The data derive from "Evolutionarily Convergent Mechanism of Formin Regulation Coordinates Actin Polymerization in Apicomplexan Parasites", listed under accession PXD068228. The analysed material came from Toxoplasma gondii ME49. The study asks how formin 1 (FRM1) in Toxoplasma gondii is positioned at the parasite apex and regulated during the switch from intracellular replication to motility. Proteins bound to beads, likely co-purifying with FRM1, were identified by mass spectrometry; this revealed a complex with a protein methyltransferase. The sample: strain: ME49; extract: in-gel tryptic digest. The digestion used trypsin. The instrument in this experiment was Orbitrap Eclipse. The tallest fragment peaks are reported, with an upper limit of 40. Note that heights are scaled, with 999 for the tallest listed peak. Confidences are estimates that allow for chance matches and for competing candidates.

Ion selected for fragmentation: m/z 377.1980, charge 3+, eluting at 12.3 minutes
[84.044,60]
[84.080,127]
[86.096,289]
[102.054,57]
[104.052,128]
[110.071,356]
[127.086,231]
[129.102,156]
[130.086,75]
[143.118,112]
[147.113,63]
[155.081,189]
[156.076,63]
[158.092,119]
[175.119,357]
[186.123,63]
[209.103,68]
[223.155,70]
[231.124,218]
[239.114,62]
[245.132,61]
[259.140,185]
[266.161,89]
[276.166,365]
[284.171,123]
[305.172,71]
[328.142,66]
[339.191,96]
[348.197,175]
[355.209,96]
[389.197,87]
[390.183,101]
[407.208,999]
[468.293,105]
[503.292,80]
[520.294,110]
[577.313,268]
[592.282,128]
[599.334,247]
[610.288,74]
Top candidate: GKHTEGIMTR
Reliability: near certain, 99%
Monoisotopic mass: 1128.5710 Da | Share of listed intensity explained: 65% | Cleavages seen: 6 of 9 | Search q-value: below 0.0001 | Protein: Serine aminopeptidase S33 domain-containing protein (TGME49_286580, S8F5C0) | Position in protein: 319-328
What each peak is: immonium E-H2O at 84.044, immonium K-NH3 at 84.080, immonium L/I at 86.096, immonium E at 102.054, immonium M at 104.052, immonium H at 110.071, y1-NH3 at 158.092, y1 at 175.119, b2 at 186.123, HT internal at 239.114, IM internal at 245.132, y2-NH3 at 259.140, KH internal at 266.161, y2 at 276.166, b3-H2O at 305.172, y3-H2O at 389.197, y3-NH3 at 390.183, y3 at 407.208, y4 at 520.294, y5 at 577.313, b6-H2O at 592.282, b6 at 610.288